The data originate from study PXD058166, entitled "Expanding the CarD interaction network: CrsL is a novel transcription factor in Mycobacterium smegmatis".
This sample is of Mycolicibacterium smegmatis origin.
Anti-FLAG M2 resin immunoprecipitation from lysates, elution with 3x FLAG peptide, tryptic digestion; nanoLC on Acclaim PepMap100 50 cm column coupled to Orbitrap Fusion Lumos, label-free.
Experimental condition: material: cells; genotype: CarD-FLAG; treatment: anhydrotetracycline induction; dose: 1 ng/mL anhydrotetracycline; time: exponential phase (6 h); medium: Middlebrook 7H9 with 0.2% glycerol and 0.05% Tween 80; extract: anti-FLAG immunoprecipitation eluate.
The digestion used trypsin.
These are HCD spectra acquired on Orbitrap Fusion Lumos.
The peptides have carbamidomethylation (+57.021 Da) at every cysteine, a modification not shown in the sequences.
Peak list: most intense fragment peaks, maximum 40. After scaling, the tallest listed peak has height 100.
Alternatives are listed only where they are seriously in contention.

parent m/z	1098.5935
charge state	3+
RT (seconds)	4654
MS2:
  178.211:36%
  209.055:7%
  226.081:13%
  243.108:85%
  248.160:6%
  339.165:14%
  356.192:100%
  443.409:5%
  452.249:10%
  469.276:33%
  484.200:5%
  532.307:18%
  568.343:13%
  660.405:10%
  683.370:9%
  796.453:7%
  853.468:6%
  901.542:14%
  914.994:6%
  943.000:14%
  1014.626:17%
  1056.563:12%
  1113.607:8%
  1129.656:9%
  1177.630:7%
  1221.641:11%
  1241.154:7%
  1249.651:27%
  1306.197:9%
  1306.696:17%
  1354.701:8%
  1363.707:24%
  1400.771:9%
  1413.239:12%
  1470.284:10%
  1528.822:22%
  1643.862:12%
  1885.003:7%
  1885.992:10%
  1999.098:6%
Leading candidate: NQLLVDLGSELNLGAIDGAAEADLGALKGQVTK (99%)
Modified residues: none; Precursor mass error: +2.2 ppm; Intensity explained: 85%; Cleavages seen: 19 of 32; Protein: Fatty acid synthase (MSMEI_4637, I7GCU8); Residues: 1832-1864; Organism: Mycolicibacterium smegmatis; Precursor neutral mass: 3292.759 Da
Peaks accounted for: y2 248.160; y5 532.307; y6 660.405; y9 901.542; y10 1014.626; y11 1129.656; y14 1400.771; y16 1528.822; y17 1643.862; y20 1885.003; y20^2 943.000; y22^2 1056.563; y24^2 1177.630; y26^2 1249.651; y27^2 1306.197; y28^2 1363.707; y29^2 1413.239; b2 243.108; b3 356.192; b4 469.276; b5 568.343; b6 683.370; b7 796.453; b8 853.468; y28-H2O^2 1354.701; b2-NH3 226.081; b3-NH3 339.165; b4-NH3 452.249; y27^2 M+1 1306.696; y20 M+1 1885.992